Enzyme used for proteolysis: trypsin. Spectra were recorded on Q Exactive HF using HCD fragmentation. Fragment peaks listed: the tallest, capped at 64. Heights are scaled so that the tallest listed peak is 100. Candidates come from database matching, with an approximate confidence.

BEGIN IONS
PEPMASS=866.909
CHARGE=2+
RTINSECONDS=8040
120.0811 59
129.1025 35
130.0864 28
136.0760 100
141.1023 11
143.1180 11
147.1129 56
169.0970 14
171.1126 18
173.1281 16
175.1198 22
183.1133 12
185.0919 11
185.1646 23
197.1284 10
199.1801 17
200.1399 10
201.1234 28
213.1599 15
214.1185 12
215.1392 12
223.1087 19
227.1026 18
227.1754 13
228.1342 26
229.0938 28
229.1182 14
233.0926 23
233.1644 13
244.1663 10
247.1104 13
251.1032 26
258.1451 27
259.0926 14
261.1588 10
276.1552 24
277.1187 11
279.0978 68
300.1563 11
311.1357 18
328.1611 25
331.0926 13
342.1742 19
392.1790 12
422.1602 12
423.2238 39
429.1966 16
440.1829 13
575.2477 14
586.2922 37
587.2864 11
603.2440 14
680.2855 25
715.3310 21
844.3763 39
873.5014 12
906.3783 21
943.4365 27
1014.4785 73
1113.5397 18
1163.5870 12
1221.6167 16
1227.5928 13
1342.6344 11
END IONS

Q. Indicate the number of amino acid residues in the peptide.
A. It contains 14 residues.

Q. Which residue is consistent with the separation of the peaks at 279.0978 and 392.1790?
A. That is a gap of 113.0812, so it matches leucine or isoleucine (L/I) (residue mass 113.0841).

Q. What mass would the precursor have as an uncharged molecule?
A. Computed: 1731.803 Da. Method: (m/z − 1.00728) × 2.

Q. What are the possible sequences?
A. YDINNVAVEEYFEK (confident)

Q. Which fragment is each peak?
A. y1 +K = 147.1129; y2 +E = 276.1552; y3 +F = 423.2238; y4 +Y = 586.2922; y5 +E = 715.3310; y6 +E = 844.3763; y7 +V = 943.4365; y8 +A = 1014.4785; y9 +V = 1113.5397; y10 +N = 1227.5928; b2 +YD = 279.0978; b3 +I = 392.1790; y1-18 = 129.1025; y1-17 = 130.0864; y2-18 = 258.1451; b5-17 = 603.2440; a2 = 251.1032; int(VA-28) = 143.1180; int(VA) = 171.1126; int(IN-28) = 200.1399; int(DI-28) = 201.1234; int(NV) = 214.1185; int(IN) = 228.1342; int(NN) = 229.0938; int(DI) = 229.1182; int(EE) = 259.0926; int(FE) = 277.1187; int(AVE) = 300.1563; int(NNV) = 328.1611; int(AVEE) = 429.1966; int(EYF) = 440.1829; F immonium = 120.0811; Y immonium = 136.0760

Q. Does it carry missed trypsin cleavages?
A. None.

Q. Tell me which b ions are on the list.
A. b2 and b3.